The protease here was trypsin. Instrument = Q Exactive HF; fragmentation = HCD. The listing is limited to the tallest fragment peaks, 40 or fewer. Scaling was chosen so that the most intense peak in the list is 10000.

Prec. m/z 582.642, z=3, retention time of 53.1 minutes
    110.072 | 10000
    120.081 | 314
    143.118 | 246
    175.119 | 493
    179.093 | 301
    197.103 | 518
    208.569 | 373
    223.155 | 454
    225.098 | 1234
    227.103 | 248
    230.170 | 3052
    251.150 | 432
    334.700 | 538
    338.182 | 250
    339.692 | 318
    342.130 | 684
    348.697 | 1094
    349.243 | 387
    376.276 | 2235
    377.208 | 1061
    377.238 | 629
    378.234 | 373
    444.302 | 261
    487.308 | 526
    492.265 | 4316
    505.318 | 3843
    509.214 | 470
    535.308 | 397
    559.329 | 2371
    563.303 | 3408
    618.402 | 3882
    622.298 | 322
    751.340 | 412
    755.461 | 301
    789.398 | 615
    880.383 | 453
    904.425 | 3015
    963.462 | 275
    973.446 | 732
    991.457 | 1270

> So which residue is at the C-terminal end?
Lysine, K.

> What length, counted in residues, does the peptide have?
11 residues.

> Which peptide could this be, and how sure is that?
(tmt)-FDAPEDSHLEK(tmt)
How sure: 99%

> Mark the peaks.
y1 at 376.276, y2 at 505.318, y3 at 618.402, y4 at 755.461, y4 2+ at 378.234, b1 at 377.238, b2 at 492.265, b3 at 563.303, b5 at 789.398, b6 at 904.425, b7 at 991.457, y2-H2O at 487.308, b7-H2O at 973.446, a1 at 349.243, a3 at 535.308, a7 at 963.462, internal-SH-CO at 197.103, internal-HL-CO at 223.155, internal-SH at 225.098, internal-PE at 227.103, internal-HL at 251.150, internal-SHL at 338.182, internal-PED at 342.130, immonium H at 110.072, immonium F at 120.081, tag ion at 230.170

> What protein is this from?
Succinate dehydrogenase assembly factor 4, mitochondrial (SDHAF4, Q5VUM1), residues 58 to 68.

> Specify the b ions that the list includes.
b1, b2, b3, b5, b6 and b7.

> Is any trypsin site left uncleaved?
The peptide contains none.

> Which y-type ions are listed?
y1, y2, y3 and y4.